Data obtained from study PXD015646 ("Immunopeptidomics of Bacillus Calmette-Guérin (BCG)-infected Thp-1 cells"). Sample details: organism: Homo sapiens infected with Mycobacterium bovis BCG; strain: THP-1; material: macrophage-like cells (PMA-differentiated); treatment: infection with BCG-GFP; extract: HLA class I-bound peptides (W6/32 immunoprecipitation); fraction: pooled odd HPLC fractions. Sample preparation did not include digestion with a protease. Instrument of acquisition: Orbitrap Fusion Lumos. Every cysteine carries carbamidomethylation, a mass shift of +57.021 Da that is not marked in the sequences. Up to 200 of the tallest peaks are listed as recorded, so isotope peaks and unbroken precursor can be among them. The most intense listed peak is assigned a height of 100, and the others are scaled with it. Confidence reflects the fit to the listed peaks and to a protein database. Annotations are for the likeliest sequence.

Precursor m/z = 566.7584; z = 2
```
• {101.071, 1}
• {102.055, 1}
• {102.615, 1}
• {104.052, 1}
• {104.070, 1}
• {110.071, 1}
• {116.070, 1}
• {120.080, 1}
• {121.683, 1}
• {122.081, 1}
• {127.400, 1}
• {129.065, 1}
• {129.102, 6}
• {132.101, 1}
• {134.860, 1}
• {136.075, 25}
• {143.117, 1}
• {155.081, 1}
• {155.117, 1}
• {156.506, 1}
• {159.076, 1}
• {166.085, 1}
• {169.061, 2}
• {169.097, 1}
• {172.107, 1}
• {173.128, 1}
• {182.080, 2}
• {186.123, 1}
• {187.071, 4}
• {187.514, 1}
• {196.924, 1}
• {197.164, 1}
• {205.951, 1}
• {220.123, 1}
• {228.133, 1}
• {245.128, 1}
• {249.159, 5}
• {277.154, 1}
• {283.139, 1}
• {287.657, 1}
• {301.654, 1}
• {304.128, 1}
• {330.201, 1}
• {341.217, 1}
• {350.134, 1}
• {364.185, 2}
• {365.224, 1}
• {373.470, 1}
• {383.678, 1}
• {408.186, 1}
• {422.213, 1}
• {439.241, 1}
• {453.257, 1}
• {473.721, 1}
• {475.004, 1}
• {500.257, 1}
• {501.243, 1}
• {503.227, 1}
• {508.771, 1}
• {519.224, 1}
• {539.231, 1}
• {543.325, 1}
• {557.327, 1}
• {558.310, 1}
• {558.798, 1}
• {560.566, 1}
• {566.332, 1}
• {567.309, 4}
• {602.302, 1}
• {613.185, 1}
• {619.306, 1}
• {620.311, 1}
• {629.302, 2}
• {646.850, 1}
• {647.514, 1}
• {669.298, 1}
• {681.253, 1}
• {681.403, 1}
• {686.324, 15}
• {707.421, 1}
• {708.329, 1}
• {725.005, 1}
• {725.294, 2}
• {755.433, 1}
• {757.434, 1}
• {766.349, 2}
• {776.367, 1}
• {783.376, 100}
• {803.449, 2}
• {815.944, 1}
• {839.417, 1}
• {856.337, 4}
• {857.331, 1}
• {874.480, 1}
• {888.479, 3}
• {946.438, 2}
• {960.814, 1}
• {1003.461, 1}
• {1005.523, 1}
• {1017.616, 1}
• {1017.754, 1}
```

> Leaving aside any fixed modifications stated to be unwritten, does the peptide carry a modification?
Nope.

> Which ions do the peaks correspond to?
182.080 → y1+ +Y
501.243 → y3+ +RY
629.302 → y4+ +Q
686.324 → y5+ +G
783.376 → y6+ +P
946.438 → y7+ +Y
473.721 → y7++
1003.461 → y8+ +G
187.071 → b2+ +EG
350.134 → b3+ +Y
669.298 → y5-NH3+
766.349 → y6-NH3+
383.678 → y6-NH3++
169.061 → b2-H2O+
102.055 → a1+
159.076 → a2+
155.081 → int(PG)
283.139 → int(PGQ)
439.241 → int(PGQR)
602.302 → int(PGQRY)
101.071 → imm(Q)
136.075 → imm(Y)

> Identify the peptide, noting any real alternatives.
EGYPGQRYY (0.99)

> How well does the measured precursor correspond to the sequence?
The m/z should be 566.7565 in theory, so the error is +3.3 ppm.